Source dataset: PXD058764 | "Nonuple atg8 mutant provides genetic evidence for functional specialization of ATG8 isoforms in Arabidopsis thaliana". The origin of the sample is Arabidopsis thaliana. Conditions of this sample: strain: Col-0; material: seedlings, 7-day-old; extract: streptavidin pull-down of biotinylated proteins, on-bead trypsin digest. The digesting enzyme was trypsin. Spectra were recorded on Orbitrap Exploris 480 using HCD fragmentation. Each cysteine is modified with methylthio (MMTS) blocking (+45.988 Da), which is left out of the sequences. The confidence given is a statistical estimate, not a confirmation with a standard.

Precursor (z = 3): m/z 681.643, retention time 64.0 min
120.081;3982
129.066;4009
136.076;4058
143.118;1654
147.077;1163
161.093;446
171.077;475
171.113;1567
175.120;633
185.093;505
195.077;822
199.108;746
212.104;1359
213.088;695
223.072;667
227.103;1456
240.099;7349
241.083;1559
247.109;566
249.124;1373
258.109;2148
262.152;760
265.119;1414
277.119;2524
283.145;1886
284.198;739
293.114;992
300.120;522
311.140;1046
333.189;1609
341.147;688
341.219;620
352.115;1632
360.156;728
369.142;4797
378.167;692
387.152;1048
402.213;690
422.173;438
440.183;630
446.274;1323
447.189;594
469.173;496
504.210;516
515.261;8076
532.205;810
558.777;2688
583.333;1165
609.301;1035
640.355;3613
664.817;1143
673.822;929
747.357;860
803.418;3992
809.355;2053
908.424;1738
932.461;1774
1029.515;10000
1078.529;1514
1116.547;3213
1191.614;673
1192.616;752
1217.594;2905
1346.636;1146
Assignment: EQEYFETSPEYGHLASR (confidence 0.99)
Calculated mass: 2041.9017 Da
Cleavages seen: 15 of 16
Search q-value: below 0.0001
Organism: Arabidopsis thaliana
Measured neutral mass: 2041.907 Da
Peak labels:
mz,ion
175.120,y1 +R
262.152,y2 +S
333.189,y3 +A
446.274,y4 +L
583.333,y5 +H
640.355,y6 +G
803.418,y7 +Y
402.213,y7²⁺
932.461,y8 +E
1029.515,y9 +P
515.261,y9²⁺
1116.547,y10 +S
558.777,y10²⁺
1217.594,y11 +T
609.301,y11²⁺
1346.636,y12 +E
673.822,y12²⁺
747.357,y13²⁺ +F
258.109,b2 +EQ
387.152,b3 +E
664.817,y12-H2O²⁺
240.099,b2-H2O
241.083,b2-NH3
369.142,b3-H2O
532.205,b4-H2O
185.093,int SP
199.108,int PE-CO
227.103,int PE
249.124,int FE-CO
265.119,int EY-CO
277.119,int FE
283.145,int YF-CO
293.114,int EY
311.140,int YF
360.156,int FET-H2O
378.167,int FET
422.173,int EYF-H2O
440.183,int EYF
447.189,int PEYG
120.081,Imm-F
136.076,Imm-Y